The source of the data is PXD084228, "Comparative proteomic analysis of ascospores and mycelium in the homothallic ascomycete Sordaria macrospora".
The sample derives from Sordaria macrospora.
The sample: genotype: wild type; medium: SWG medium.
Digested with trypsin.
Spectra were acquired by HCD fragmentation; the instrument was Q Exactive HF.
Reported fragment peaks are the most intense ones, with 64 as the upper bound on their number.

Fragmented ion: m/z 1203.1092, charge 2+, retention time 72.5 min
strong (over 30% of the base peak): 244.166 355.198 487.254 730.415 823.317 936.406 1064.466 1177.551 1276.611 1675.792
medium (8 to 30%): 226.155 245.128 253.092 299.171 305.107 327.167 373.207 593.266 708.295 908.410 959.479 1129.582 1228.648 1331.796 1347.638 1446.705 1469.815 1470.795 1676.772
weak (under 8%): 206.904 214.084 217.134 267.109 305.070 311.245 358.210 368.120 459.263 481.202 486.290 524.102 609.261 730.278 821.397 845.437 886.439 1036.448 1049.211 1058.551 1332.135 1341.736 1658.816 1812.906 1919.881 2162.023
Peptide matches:
#1 (+27.99)-NAIEHDDIQIVAVNDPFIEPK (85%)
#2 none of these (15%)
Modified residues: formylation on the N-terminus
Calculated mass: 2404.1911 Da
Precursor error: +5.3 ppm
Cleavages seen: 16 of 20
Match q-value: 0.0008
Measured neutral mass: 2404.204 Da
Order taken from the database: N1-A2, E4-H5, P16-F17, P20-K21
What each peak is: 214.084 (b2+) | 217.134 (PF-CO internal) | 226.155 (y2-H2O+) | 244.166 (y2+) | 245.128 (PF internal) | 253.092 (HD internal) | 267.109 (EH internal) | 299.171 (a3+) | 327.167 (b3+) | 355.198 (y3-H2O+) | 358.210 (PFI internal) | 368.120 (HDD internal) | 373.207 (y3+) | 481.202 (HDDI internal) | 486.290 (y4+) | 487.254 (PFIE internal) | 593.266 (b5+) | 708.295 (b6+) | 730.415 (y6+) | 823.317 (b7+) | 845.437 (y7+) | 908.410 (a8+) | 936.406 (b8+) | 959.479 (y8+) | 1058.551 (y9+) | 1064.466 (b9+) | 1129.582 (y10+) | 1177.551 (b10+) | 1228.648 (y11+) | 1276.611 (b11+) | 1341.736 (y12+) | 1347.638 (b12+) | 1446.705 (b13+) | 1469.815 (y13+) | 1675.792 (b15+) | 1812.906 (y16+) | 1919.881 (b17+) | 2162.023 (b19+)